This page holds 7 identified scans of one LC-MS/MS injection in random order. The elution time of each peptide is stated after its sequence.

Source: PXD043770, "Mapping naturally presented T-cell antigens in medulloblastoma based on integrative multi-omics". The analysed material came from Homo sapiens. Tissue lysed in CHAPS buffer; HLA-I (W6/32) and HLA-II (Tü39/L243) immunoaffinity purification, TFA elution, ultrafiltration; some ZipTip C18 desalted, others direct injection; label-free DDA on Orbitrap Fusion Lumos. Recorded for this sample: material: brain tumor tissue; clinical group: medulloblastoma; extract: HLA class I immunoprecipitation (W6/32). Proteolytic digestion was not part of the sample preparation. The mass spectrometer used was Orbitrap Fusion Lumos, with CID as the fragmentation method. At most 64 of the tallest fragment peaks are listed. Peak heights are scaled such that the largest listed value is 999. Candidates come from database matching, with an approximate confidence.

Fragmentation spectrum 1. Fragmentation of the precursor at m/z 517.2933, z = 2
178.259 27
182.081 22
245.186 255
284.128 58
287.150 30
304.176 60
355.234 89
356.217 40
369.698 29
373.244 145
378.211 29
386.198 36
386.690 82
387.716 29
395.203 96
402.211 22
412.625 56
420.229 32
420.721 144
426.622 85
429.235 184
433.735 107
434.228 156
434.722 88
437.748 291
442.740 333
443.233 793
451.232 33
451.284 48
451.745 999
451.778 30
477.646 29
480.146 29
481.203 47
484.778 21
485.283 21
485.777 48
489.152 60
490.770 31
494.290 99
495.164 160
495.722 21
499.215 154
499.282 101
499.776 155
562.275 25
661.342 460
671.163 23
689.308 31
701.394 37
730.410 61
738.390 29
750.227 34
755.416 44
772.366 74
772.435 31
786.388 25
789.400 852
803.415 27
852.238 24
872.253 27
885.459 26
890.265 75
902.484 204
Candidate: FRSNGVQLL (99%)
Peaks accounted for:
245.186 y2
373.244 y3
730.410 y7
304.176 b2
562.275 b5
661.342 b6
789.400 b7
395.203 b7^2
902.484 b8
451.745 b8^2
355.234 y3-H2O
356.217 y3-NH3
287.150 b2-NH3
772.366 b7-NH3
386.198 b7-H2O^2
386.690 b7-NH3^2
885.459 b8-NH3
442.740 b8-H2O^2
443.233 b8-NH3^2
Eluted at 50.3 min

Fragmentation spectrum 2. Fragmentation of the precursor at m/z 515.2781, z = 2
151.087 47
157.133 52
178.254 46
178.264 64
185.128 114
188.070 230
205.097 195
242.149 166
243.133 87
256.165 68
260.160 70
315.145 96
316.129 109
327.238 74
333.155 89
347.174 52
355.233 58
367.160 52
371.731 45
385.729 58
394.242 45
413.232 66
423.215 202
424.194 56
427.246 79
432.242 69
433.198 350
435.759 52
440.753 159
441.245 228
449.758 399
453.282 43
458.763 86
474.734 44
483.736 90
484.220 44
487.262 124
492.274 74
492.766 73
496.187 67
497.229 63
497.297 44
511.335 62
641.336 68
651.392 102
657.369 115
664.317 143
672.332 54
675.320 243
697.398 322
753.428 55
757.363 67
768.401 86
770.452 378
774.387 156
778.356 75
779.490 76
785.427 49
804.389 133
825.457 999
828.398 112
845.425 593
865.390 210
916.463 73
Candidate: LAAVRGEQW (99%)
Peaks accounted for:
205.097 y1
333.155 y2
675.320 y5
774.387 y6
845.425 y7
423.215 y7^2
916.463 y8
185.128 b2
256.165 b3
355.233 b4
511.335 b5
697.398 b7
825.457 b8
413.232 b8^2
315.145 y2-H2O
316.129 y2-NH3
757.363 y6-NH3
828.398 y7-NH3
157.133 a2
327.238 a4
242.149 AAV internal
Eluted at 41.4 min

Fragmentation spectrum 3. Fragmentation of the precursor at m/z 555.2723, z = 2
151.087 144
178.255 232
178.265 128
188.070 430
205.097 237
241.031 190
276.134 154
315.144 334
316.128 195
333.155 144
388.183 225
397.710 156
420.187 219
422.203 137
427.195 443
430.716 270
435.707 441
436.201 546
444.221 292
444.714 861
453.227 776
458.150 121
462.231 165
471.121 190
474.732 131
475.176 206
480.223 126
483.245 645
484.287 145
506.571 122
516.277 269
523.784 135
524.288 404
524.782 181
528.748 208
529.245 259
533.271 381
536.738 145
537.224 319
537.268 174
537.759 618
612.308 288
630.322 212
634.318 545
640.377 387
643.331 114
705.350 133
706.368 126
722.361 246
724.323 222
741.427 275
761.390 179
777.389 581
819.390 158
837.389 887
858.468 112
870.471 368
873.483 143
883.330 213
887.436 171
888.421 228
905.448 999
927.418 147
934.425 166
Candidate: GSKDKNFQW (99%)
Peaks accounted for:
205.097 y1
333.155 y2
480.223 y3
722.361 y5
837.389 y6
483.245 y7^2
388.183 b4
516.277 b5
630.322 b6
777.389 b7
905.448 b8
453.227 b8^2
315.144 y2-H2O
316.128 y2-NH3
474.732 y7-NH3^2
612.308 b6-H2O
887.436 b8-H2O
888.421 b8-NH3
444.221 b8-H2O^2
444.714 b8-NH3^2
276.134 FQ internal
Likely also present: SSDNATLTHY [z=2] - y3 420.187, b5 475.176, y4 533.271, y5 634.318, b9 927.418, y8 934.425
Eluted at 31.3 min

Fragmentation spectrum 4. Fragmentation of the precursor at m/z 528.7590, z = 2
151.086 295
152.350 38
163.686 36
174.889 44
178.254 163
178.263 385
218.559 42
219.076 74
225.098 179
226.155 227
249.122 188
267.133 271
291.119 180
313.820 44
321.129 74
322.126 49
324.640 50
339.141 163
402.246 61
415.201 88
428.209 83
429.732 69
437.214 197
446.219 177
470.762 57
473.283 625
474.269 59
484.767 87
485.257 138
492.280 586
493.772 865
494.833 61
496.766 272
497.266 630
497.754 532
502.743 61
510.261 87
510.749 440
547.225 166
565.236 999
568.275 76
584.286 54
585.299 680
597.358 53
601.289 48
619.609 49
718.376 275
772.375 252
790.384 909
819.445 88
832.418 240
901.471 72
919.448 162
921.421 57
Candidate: HSNPEPKTF (99%)
Peaks accounted for:
267.133 y2
492.280 y4
718.376 y6
832.418 y7
919.448 y8
225.098 b2
339.141 b3
565.236 b5
790.384 b7
446.219 b8^2
249.122 y2-H2O
474.269 y4-H2O
321.129 b3-H2O
547.225 b5-H2O
772.375 b7-H2O
437.214 b8-H2O^2
226.155 PK internal
Eluted at 21.1 min

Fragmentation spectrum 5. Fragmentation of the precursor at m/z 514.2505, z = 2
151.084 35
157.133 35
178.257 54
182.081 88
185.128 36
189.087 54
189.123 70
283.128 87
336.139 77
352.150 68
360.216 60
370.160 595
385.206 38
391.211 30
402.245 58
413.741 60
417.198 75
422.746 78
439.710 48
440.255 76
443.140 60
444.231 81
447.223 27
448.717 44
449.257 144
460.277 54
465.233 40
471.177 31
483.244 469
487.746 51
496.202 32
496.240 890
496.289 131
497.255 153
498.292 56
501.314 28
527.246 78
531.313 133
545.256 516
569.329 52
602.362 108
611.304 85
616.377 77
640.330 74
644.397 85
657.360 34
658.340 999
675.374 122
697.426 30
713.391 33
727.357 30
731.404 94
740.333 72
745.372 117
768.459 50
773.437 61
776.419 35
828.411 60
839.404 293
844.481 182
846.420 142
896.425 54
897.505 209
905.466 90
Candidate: TSDLQLSTY (99%)
Peaks accounted for:
182.081 y1
283.128 y2
370.160 y3
483.244 y4
611.304 y5
189.087 b2
417.198 b4
545.256 b5
658.340 b6
745.372 b7
846.420 b8
352.150 y3-H2O
465.233 y4-H2O
527.246 b5-H2O
640.330 b6-H2O
727.357 b7-H2O
828.411 b8-H2O
Eluted at 54.1 min

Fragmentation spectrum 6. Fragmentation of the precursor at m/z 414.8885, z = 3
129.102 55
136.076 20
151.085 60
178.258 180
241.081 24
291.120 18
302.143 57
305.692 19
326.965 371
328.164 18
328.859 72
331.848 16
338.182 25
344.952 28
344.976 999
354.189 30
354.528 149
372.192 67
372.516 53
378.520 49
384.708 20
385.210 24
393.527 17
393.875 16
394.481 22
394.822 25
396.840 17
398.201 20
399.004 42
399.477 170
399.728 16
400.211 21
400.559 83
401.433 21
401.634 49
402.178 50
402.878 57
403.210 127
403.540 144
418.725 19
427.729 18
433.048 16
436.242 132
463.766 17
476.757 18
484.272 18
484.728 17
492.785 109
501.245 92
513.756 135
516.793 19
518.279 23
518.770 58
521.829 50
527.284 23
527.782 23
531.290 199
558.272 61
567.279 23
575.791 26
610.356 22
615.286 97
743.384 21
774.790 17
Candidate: EEIKKNYRY (99%)
Peaks accounted for:
338.182 y2
501.245 y3
615.286 y4
743.384 y5
372.192 y5^2
436.242 y6^2
492.785 y7^2
328.859 y7^3
531.290 b8^2
427.729 y6-NH3^2
484.272 y7-NH3^2
241.081 b2-H2O
610.356 b5-H2O
136.076 imm(Y)
Eluted at 19.8 min

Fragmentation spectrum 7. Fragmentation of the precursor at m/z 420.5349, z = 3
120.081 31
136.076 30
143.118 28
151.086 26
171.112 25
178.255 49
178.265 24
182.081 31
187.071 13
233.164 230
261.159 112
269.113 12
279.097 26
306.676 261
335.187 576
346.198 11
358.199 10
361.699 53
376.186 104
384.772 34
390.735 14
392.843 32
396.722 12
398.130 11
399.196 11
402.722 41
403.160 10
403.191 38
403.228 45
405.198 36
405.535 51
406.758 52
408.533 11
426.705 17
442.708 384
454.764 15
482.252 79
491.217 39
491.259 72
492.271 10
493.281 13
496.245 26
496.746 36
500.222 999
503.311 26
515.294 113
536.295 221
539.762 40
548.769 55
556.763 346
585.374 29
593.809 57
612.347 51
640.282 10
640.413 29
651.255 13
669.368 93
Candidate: FLDSRKEDSY (99%)
Peaks accounted for:
182.081 y1
269.113 y2
399.196 y6^2
442.708 y7^2
500.222 y8^2
556.763 y9^2
261.159 b2
376.186 b3
496.245 b8^2
539.762 b9^2
491.217 y8-H2O^2
233.164 a2
120.081 imm(F)
136.076 imm(Y)
Eluted at 31.5 min